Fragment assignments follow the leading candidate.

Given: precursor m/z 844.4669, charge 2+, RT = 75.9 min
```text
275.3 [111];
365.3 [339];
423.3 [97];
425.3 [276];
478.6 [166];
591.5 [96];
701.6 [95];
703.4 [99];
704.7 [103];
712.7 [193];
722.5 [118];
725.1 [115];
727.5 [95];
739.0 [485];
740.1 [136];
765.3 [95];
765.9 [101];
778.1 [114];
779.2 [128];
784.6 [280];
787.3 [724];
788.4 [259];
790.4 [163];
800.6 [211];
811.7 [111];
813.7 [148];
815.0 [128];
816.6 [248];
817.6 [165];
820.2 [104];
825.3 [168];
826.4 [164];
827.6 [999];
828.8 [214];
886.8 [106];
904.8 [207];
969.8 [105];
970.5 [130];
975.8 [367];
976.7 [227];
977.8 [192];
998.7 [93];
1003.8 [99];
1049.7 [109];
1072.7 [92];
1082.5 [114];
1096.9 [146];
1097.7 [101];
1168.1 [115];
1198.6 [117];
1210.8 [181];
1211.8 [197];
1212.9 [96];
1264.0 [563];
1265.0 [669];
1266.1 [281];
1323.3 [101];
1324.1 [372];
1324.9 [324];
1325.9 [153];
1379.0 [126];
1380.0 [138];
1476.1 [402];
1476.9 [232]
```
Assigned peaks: 365.3 = y3, 478.6 = y4, 591.5 = y5, 704.7 = y6, 904.8 = y8, 1003.8 = y9, 1264.0 = y11, 1379.0 = y12, 1476.1 = y13, 787.3 = y14++, 425.3 = b4, 784.6 = b7, 1210.8 = b11, 1324.1 = b12, 800.6 = y7-NH3, 886.8 = y8-H2O, 1324.9 = b12 M+1
Best hit: DPPDPYVSLLLLPDK[Label:13C(6)]
Conf.: secure, 99%
Other possibilities: none close
Modifications: a heavy SILAC label on K15 | Calculated mass: 1686.9176 Da | Error: +1.0 ppm | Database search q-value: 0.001 | From protein: Extended synaptotagmin-1 (ESYT1, Q9BSJ8) | Residues: 1004-1018 | Observed mass: 1686.919 Da

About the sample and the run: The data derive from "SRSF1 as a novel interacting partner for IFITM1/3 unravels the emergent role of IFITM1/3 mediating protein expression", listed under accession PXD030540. Sample origin: Homo sapiens. Sample details: strain: SiHa; material: cell lysate streptavidin pull-down eluate; time: 24 h after transfection; extract: streptavidin affinity purification; silac mix: SBP-IFITM1 pull-down vs SBP-empty vector pull-down. Proteolysis was carried out with trypsin. The spectra come from LTQ Orbitrap Elite, and fragmentation was by CID. The fragment scans are low resolution (about ±0.5 m/z).